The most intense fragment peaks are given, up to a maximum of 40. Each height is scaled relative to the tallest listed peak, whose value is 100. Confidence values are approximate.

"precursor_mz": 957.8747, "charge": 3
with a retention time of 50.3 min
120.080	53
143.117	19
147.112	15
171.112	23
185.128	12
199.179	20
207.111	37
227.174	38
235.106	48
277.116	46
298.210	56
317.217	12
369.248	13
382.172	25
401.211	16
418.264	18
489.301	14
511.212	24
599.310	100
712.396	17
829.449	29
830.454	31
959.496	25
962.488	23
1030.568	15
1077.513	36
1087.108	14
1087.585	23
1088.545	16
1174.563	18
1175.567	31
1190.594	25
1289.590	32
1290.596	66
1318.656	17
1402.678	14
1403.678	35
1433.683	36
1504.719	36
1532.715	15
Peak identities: 147.112 -> y1, 489.301 -> y5, 1030.568 -> y20^2, 1087.108 -> y21^2, 171.112 -> b2, 143.117 -> a2
Leading candidate: AVLTGGTVISTNVGLTLDKATLEQLGTAK, about even, 60%; alternatively other, about even, 40%

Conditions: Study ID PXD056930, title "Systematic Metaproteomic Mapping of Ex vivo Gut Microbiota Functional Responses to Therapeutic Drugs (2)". Conditions of this sample: organism: human gut metagenome; material: feces (ex vivo cultured gut microbiota). The proteins had been digested by trypsin. Data were collected with HCD fragmentation on Orbitrap Exploris 480.